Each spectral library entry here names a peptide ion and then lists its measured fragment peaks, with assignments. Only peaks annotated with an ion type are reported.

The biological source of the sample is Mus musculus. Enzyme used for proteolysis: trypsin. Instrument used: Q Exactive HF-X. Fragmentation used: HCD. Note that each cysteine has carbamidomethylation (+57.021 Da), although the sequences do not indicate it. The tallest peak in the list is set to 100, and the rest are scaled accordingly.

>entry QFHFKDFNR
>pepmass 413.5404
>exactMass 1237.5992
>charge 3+
Product m/z & Intensity & Annotation \\
120.081 & 100 & Imm-F \\
407.867 & 94 & precursor-NH3+++ \\
110.072 & 81 & Imm-H \\
551.257 & 76 & y4 \\
436.231 & 55 & y3 \\
407.537 & 43 & precursor-H2O+++ \\
396.165 & 35 & b3-NH3 \\
321.832 & 27 & y7+++ \\
482.245 & 26 & y7++ \\
175.120 & 25 & y1 \\
395.181 & 21 & b3-H2O \\
679.352 & 21 & y5 \\
285.135 & 21 & FH internal \\
289.162 & 20 & y2 \\
101.071 & 14 & a1 \\
826.419 & 14 & y6 \\
258.122 & 12 & b2-H2O \\
340.179 & 12 & y5++ \\
257.139 & 11 & FH-CO internal \\
336.172 & 9 & b5-NH3++ \\
560.254 & 9 & b4 \\
393.684 & 8 & b6-NH3++ \\
543.237 & 8 & b4-NH3 \\
555.781 & 8 & y8++ \\
Confidence: confident, 99%

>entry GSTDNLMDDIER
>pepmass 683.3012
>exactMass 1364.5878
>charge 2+
Product m/z & Intensity & Annotation \\
778.341 & 100 & y6 \\
647.300 & 48 & y5 \\
891.425 & 28 & y7 \\
1005.468 & 22 & y8 \\
532.273 & 21 & y4 \\
175.119 & 21 & y1 \\
458.151 & 19 & b5-NH3 \\
417.247 & 16 & y3 \\
228.098 & 13 & b3-H2O \\
1120.494 & 13 & y9 \\
304.162 & 12 & y2 \\
571.235 & 9 & b6-NH3 \\
145.061 & 9 & b2 \\
331.126 & 8 & TDN internal \\
343.124 & 6 & b4-H2O \\
588.262 & 6 & b6 \\
Confidence: confident, 99%

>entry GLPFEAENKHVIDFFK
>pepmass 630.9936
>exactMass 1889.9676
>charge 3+
Product m/z & Intensity & Annotation \\
574.296 & 100 & y14+++ \\
143.118 & 65 & a2 \\
120.081 & 62 & Imm-F \\
129.102 & 44 & y1-H2O \\
812.413 & 38 & y13++ \\
860.938 & 34 & y14++ \\
738.880 & 31 & y12++ \\
147.113 & 23 & y1 \\
110.072 & 23 & Imm-H \\
171.113 & 18 & b2 \\
674.357 & 17 & y11++ \\
441.249 & 14 & y3 \\
130.087 & 11 & y1-NH3 \\
768.433 & 11 & y6 \\
453.248 & 11 & y7++ \\
729.875 & 9 & y12-H2O++ \\
374.169 & 9 & PFE internal \\
669.365 & 9 & y5 \\
102.055 & 9 & Imm-E \\
294.182 & 8 & y2 \\
556.279 & 6 & y4 \\
Confidence: fairly confident, 90%